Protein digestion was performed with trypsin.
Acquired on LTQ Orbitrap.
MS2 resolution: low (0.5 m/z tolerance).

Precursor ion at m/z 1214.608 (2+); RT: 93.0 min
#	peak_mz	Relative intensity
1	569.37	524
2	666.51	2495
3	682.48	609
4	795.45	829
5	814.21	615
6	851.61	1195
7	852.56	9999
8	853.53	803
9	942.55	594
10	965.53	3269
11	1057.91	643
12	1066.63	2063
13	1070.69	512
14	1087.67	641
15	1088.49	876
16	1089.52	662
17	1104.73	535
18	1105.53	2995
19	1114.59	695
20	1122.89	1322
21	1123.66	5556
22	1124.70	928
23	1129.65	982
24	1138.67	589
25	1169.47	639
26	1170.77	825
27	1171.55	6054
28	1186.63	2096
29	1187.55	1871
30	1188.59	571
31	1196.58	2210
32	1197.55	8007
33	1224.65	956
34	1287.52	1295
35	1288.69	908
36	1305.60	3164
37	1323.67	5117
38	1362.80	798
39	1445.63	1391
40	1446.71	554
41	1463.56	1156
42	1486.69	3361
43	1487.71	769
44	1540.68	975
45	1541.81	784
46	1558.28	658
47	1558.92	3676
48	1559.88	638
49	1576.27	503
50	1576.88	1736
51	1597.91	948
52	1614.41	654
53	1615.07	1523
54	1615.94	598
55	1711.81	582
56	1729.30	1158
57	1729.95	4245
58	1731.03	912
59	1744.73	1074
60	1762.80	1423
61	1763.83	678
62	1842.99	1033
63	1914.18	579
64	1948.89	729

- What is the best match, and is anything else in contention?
  #1 AEISNAIDQYVTGTIGEGEDLVK(+6), near certain, 99%

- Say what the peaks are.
  569.37: b6-NH3
666.51: y6
682.48: b7-NH3
795.45: y7
814.21: b8
852.56: y8
853.53: y8+i
942.55: b9
965.53: y9
1066.63: y10
1087.67: b10-H2O
1088.49: b10-NH3
1089.52: b10-NH3+i
1105.53: b10
1114.59: y21²⁺
1123.66: y11
1124.70: y11+i
1186.63: b11-H2O
1224.65: y12
1287.52: b12-H2O
1305.60: b12
1323.67: y13
1362.80: b13
1445.63: b14-H2O
1463.56: b14
1486.69: y14
1487.71: y14+i
1558.92: b15-H2O
1576.88: b15
1597.91: y15-NH3
1615.07: y15
1711.81: y16-H2O
1729.95: y16
1731.03: y16+i
1744.73: b17-H2O
1762.80: b17
1763.83: b17+i
1842.99: y17
1914.18: y18
1948.89: b19

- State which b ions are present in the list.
  b8, b9, b10, b12, b13, b14, b15, b17 and b19.

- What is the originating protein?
  Bifunctional purine biosynthesis protein ATIC (Atic, Q9CWJ9), residues 485 to 507.

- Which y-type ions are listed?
  y6, y7, y8, y9, y10, y11, y12, y13, y14, y15, y16, y17, y18 and y21.

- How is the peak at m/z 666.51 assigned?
  Peak m/z 666.51 -> y6: the last 6 residues (GEDLVK), charge 1+.